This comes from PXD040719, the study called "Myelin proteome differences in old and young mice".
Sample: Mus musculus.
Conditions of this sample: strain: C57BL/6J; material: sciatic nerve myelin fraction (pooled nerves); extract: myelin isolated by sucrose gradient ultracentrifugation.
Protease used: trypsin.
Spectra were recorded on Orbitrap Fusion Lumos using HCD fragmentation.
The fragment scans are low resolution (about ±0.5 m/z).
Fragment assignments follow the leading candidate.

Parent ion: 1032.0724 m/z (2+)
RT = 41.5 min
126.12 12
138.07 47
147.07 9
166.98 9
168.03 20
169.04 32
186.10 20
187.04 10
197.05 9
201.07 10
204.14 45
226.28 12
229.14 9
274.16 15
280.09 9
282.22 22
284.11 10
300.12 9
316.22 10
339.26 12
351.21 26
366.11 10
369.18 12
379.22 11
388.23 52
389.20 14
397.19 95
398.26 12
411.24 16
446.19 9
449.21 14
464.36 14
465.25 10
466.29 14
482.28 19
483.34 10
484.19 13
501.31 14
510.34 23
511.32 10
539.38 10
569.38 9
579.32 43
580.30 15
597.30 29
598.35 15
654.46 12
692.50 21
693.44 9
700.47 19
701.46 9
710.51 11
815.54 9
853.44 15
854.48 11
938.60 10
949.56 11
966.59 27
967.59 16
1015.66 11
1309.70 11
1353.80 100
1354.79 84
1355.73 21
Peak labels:
* 1353.80 = y13
* 397.19 = b4
* 1354.79 = y13 isotope
* 388.23 = y4
* 204.14 = y2
* 579.32 = b6-18
* 169.04 = b2
* 597.30 = b6
* 510.34 = b5
* 282.22 = b3
* 692.50 = b7-18
* 186.10 = y2-18
* 482.28 = a5
* 700.47 = y7
* 274.16 = y3-17
* 580.30 = b6-18 isotope
* 598.35 = b6 isotope
* 389.20 = y4 isotope
* 501.31 = y5
* 398.26 = b4 isotope
* 369.18 = a4
* 1015.66 = y10
* 710.51 = b7
* 379.22 = b4-18
* 511.32 = b5 isotope
* 147.07 = y1
* 701.46 = y7 isotope
* 693.44 = b7-18 isotope
* 569.38 = a6
* 815.54 = y8
Candidate peptides:
- PALDLSIPQLSLDAQLPSGK, probability 0.99
PTMs: none
Elemental formula: C92H155N23O30
Calculated monoisotopic mass: 2062.1310 Da
Error: -0.4 ppm
Bonds covered: 13 of 19
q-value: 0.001
Protein match: Periaxin (Prx, O55103)
Species: Mus musculus
Precursor neutral mass: 2062.130 Da
Peptide ends: one end was not made by the enzyme
Stretches of unproven order: P1-A2, P8-L10, S11-L12, A14-Q15, P17-S18